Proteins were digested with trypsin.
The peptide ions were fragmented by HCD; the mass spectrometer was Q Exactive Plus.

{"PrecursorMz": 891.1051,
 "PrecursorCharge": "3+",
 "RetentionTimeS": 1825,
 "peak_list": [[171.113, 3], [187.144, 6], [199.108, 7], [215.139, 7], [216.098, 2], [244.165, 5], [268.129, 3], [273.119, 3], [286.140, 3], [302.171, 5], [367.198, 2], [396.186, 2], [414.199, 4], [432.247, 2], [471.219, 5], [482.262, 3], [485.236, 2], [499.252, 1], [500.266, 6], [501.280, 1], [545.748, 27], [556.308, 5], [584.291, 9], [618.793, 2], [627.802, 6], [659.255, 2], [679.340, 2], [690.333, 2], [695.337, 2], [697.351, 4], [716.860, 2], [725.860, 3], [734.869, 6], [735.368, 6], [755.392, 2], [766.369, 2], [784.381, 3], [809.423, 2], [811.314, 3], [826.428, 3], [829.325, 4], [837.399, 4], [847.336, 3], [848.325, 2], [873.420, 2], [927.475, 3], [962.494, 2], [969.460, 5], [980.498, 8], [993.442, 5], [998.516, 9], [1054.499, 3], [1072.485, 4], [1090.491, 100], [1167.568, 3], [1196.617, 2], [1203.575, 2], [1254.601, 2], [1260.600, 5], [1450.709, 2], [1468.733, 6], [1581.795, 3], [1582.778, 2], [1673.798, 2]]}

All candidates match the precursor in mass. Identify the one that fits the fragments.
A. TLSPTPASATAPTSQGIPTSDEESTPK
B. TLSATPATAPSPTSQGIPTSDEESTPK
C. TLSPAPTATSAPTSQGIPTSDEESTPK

Choice A (TLSPTPASATAPTSQGIPTSDEESTPK). A count of matched b and y ions gives 20 for A, 16 for B and 17 for C.

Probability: 99%
Peak assignments:
ion	m/z
GI internal	171.113
a2	187.144
PT internal	199.108
b2	215.139
SQ internal	216.098
y2	244.165
SPT-H2O internal	268.129
SQG internal	273.119
SPT internal	286.140
b3	302.171
PTPA internal	367.198
PTSQ internal	414.199
y4	432.247
PTSQG internal	471.219
b5-H2O	482.262
PASATA internal	499.252
b5	500.266
y10(2+)	545.748
PTSDEE internal	659.255
y6	690.333
b8	755.392
b9	826.428
y16(2+)	837.399
b10	927.475
b11-H2O	980.498
y9	993.442
b11	998.516
y10-H2O	1072.485
y10	1090.491
b13	1196.617
y11	1203.575
y12	1260.600
b16-H2O	1450.709
b16	1468.733
b17	1581.795
y16	1673.798